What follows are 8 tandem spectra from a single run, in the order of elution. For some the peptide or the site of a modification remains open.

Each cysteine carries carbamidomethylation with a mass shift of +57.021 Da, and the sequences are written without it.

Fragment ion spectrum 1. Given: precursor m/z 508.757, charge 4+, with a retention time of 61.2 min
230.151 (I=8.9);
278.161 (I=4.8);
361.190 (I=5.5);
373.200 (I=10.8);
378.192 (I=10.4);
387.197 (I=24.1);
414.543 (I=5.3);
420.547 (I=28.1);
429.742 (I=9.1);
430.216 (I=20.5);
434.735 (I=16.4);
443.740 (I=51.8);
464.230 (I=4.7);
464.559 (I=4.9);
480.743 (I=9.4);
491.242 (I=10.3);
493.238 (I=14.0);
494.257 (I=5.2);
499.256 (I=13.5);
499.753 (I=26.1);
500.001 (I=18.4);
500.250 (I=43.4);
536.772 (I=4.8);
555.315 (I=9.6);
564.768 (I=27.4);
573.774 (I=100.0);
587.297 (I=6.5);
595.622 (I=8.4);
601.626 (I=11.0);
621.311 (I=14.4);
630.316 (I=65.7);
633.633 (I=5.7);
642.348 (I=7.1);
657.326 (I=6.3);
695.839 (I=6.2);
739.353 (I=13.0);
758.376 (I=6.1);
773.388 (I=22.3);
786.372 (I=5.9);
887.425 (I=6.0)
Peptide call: TKPVESMLEGTGTTSAHGTK
Chance of being right: 90%
Other contenders: none close
Order not shown by the fragments: T1-K2, P3-E5, E9-G10, G12-G18, T19-K20
Labelled peaks:
y12(2+) 573.774
y13(2+) 630.316
b8(2+) 443.740
y11-H2O(2+) 500.250
y13(3+) 420.547
y12-H2O(2+) 564.768
b9-NH3(2+) 499.753
b7(2+) 387.197
b7 773.388
y9(2+) 430.216
b8-H2O(2+) 434.735
y13-H2O(2+) 621.311
y15(3+) 493.238
b9-H2O(2+) 499.256
y15(2+) 739.353
y18(3+) 601.626
b7-H2O(2+) 378.192
b5 555.315
y10(2+) 480.743
b2 230.151
b18(3+) 595.622
b6 642.348
b11(2+) 587.297
b13-H2O(2+) 657.326
y14(2+) 695.839
b5(2+) 278.161
b10(2+) 536.772
y14(3+) 464.230

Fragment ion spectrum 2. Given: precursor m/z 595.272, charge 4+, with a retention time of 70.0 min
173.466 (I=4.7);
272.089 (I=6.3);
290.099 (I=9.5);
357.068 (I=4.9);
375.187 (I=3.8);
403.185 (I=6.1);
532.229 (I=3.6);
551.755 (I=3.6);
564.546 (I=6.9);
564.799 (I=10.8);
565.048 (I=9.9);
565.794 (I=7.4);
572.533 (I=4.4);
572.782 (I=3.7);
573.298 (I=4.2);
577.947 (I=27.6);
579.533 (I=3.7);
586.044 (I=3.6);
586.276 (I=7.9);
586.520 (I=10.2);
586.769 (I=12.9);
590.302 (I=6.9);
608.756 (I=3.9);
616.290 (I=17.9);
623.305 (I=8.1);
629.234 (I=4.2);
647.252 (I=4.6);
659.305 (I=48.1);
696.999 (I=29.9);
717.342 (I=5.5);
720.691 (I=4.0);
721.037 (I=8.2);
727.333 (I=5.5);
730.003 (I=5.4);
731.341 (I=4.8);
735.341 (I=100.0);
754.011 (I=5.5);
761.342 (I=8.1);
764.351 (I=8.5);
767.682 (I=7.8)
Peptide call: SSDLEDNRSEDSVRPWTCPK
Chance of being right: 90%
Other contenders: none close
Order not shown by the fragments: N7-R8, S9-E10, S12-K20
Labelled peaks:
y18(3+) 735.341
y16(3+) 659.305
y17(3+) 696.999
y14(3+) 577.947
y15(3+) 616.290
b3 290.099
y19(3+) 764.351
y10(2+) 623.305
y9(2+) 565.794
b3-H2O 272.089
b4 403.185
y12(2+) 731.341
b6 647.252
a4 375.187
b5 532.229
y18(4+) 551.755

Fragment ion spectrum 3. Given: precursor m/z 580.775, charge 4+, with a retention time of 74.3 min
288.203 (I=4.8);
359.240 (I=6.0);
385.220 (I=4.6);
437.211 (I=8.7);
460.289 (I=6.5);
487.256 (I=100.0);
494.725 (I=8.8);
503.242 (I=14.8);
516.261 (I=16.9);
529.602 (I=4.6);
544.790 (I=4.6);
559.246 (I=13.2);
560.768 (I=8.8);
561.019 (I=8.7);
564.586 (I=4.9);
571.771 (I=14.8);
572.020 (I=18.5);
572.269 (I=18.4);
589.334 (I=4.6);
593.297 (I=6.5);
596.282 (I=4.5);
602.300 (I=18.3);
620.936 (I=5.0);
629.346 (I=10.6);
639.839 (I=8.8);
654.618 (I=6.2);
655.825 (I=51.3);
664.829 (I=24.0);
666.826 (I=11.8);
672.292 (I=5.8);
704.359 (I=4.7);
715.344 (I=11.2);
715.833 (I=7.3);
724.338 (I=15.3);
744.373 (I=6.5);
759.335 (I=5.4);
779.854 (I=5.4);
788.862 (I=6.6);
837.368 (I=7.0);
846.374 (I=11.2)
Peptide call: KANAMLDEDEDERVDETALR
Chance of being right: 99%
Other contenders: none close
Order not shown by the fragments: K1-A4, E12-R13, L19-R20
Labelled peaks:
y10(2+) 602.300
b5 516.261
y12(2+) 724.338
b10(2+) 559.246
y11(2+) 666.826
y14(2+) 846.374
b6 629.346
b9(2+) 494.725
b8(2+) 437.211
y14-H2O(2+) 837.368
y13(2+) 788.862
b7 744.373
y4 460.289
y10-H2O(2+) 593.297
b17(3+) 654.618
y3 359.240
b13(2+) 759.335
y13-H2O(2+) 779.854
b16(3+) 620.936
y14(3+) 564.586
y2 288.203
y6 704.359
y5 589.334
b4 385.220
y9(2+) 544.790

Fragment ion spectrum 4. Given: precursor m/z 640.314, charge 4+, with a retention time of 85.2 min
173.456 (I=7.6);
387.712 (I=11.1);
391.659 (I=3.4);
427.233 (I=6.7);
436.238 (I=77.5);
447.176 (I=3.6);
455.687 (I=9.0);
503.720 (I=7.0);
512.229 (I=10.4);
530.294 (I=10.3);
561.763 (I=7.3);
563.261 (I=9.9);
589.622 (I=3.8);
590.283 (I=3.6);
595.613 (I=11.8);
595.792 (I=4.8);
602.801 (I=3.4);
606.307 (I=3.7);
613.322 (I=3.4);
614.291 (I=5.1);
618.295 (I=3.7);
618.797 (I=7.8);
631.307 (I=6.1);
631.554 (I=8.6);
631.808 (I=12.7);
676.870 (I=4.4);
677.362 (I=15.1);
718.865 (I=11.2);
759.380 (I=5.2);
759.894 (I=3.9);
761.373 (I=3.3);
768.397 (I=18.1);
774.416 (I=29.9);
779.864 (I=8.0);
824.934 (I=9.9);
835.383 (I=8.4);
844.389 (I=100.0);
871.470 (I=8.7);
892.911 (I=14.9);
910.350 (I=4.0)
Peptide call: NSVHGDGDQLVIHGEEPPFTNAPK
Chance of being right: 90%
Other contenders: none close
Order not shown by the fragments: N1-D8, I12-E15, T20-K24
Labelled peaks:
b16(2+) 844.389
y8(2+) 436.238
y7 774.416
y14(2+) 768.397
y6 677.362
b17(2+) 892.911
b17(3+) 595.613
y13(2+) 718.865
y7(2+) 387.712
b10(2+) 512.229
y5 530.294
y15(2+) 824.934
b16(3+) 563.261
b9(2+) 455.687
y8 871.470
b16-H2O(2+) 835.383
b15(2+) 779.864
b11(2+) 561.763
b10-NH3(2+) 503.720
y8-H2O(2+) 427.233
b9-NH3(2+) 447.176
b8(2+) 391.659

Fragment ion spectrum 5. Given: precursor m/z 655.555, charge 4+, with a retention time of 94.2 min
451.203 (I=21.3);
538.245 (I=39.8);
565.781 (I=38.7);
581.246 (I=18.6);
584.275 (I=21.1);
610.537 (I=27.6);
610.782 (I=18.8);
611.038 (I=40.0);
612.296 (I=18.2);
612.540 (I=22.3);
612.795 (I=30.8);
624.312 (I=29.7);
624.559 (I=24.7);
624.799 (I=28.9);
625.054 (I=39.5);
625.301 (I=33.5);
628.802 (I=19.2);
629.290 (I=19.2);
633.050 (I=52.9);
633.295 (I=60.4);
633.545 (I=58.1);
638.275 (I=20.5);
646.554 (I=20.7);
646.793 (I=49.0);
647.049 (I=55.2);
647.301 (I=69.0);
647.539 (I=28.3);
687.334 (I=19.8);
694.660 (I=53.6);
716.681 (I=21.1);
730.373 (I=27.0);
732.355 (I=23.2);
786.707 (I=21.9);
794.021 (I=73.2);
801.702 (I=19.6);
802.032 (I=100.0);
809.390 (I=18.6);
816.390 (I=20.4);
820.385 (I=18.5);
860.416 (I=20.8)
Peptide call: (+42.01)-MNHLPEHMENTLTGSQSSHASLR
Chance of being right: 90%
Other contenders: none close
Order not shown by the fragments: N2-H3, P5-H7, M8-E9, N10-L12, T13-R23
Labelled peaks:
y19(3+) 694.660
b4 538.245
y11(2+) 565.781
y20(3+) 732.355
b7(2+) 451.203
b9(2+) 581.246
y22(4+) 612.296

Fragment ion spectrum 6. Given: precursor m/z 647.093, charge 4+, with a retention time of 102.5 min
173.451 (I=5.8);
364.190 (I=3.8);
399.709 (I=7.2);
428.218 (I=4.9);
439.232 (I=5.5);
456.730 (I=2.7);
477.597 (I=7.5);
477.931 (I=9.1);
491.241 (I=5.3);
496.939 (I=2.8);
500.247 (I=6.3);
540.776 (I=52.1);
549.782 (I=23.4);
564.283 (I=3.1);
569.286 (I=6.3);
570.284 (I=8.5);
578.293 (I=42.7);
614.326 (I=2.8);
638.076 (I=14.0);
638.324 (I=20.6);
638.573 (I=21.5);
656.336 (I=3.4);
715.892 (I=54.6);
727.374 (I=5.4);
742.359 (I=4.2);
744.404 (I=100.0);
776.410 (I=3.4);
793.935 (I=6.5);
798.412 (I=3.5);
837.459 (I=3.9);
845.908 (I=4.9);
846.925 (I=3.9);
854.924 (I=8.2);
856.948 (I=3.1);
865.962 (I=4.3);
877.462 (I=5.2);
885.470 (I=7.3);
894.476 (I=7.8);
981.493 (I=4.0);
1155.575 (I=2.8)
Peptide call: RGEELAAAGGSVGPGAEPLHLAGLAER
Chance of being right: 90%
Other contenders: none close
Order not shown by the fragments: R1-A6, P14-R27
Labelled peaks:
y15(2+) 744.404
y14(2+) 715.892
b12-H2O(2+) 540.776
b13(2+) 578.293
b12(2+) 549.782
b6-H2O 638.324
y14(3+)+i 477.931
y19(2+) 894.476
y14(3+) 477.597
y19-H2O(2+) 885.470
b8(2+) 399.709
y16(2+) 793.935
b13-H2O(2+) 569.286
b11(2+) 500.247
b7 727.374
b11-H2O(2+) 491.241
b9(2+) 428.218
y18(2+) 865.962
y17(2+) 837.459
b7(2+) 364.190
b8 798.412
b6 656.336
b13 1155.575
b10(2+) 456.730

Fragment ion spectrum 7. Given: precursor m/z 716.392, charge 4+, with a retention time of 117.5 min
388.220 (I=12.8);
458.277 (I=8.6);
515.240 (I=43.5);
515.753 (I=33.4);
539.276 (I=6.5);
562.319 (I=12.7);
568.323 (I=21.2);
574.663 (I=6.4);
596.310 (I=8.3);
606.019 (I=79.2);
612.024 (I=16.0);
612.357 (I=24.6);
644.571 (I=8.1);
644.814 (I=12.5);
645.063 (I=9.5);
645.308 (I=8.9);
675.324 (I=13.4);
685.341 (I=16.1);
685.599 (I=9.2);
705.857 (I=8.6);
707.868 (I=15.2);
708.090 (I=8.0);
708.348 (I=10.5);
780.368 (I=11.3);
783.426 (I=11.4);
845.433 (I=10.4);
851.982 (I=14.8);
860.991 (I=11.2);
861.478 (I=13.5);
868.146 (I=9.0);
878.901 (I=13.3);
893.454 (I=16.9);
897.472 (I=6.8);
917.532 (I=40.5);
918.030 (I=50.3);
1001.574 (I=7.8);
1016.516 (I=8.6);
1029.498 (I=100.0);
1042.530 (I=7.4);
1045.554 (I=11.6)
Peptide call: YLKPILTHSGPPLTTTLPAWCGPVSR
Chance of being right: 60%
Other contenders: another sequence or form (40%)
Labelled peaks:
y9 1029.498
b17(2+)+i 918.030
b17(2+) 917.532
b17(3+)+i 612.357
b17(3+) 612.024
b16-H2O(2+) 851.982
y6 675.324
b21(3+) 783.426
b16(2+) 860.991
y4 458.277
b19(2+) 1001.574

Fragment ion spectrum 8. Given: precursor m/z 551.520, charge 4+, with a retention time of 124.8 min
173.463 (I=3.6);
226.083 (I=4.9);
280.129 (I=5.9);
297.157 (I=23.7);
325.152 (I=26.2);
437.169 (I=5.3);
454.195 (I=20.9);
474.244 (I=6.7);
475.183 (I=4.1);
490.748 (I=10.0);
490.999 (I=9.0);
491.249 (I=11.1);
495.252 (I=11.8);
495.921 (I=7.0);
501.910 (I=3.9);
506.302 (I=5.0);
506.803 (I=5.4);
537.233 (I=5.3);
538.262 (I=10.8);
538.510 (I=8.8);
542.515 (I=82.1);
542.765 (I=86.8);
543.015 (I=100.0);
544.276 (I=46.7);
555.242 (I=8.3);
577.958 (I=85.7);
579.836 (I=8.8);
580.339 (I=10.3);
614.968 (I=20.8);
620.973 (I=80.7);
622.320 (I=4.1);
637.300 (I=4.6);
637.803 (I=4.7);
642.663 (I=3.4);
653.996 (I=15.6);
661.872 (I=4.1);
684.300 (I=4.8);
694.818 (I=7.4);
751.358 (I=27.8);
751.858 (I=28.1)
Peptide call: ENVETFEEVVKPMMEHVR
Chance of being right: 90%
Other contenders: none close
Order not shown by the fragments: E1-N2, E7-R18
Labelled peaks:
y14(3+) 577.958
y15(3+) 620.973
y13(3+) 544.276
b3-H2O 325.152
b4-H2O 454.195
y16(3+) 653.996
y12(3+) 495.252
y16(4+)+2i 491.249
y16(4+) 490.748
y16(4+)+i 490.999
b5-H2O 555.242
b2-H2O 226.083

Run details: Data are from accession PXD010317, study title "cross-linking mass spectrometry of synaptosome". Species: Mus musculus. Sample conditions: run type: fraction series; strain: C57BL/6; material: cerebellum; extract: synaptosome fraction; treatment: DSSO cross-linking; fraction: SCX fraction 18. The protease used was trypsin. How were the spectra acquired? On LTQ Orbitrap Elite, using CID.